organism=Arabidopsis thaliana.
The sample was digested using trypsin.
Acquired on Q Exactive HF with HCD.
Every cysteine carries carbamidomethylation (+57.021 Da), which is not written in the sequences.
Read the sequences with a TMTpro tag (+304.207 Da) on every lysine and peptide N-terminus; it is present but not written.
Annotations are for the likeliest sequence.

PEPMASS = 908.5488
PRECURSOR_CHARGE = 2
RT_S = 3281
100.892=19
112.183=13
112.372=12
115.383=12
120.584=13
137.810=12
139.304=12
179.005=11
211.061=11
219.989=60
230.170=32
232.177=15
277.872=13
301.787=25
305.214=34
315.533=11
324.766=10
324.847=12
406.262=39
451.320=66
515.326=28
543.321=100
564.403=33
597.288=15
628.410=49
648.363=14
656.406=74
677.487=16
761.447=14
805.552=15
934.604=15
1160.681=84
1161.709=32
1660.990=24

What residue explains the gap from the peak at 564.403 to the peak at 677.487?
Gap: 113.084 | Match: leucine or isoleucine (L/I) | Residue mass: 113.084

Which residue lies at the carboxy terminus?
K (lysine).

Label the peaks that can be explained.
* 451.320 = y1 +K
* 564.403 = y2 +L
* 677.487 = y3 +L
* 805.552 = y4 +Q
* 1160.681 = y7 +PEE
* 406.262 = b1 +T
* 543.321 = b2 +H
* 656.406 = b3 +L
* 515.326 = a2
* 628.410 = a3
* 597.288 = PEEQL internal
* 305.214 = cleaved tag

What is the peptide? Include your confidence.
1. THLPEEQLLK | almost certain, 99%

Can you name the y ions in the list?
y1, y2, y3, y4 and y7.

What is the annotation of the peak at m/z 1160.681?
The m/z 1160.681 peak is y7, meaning the last 7 residues (PEEQLLK), charge 1+.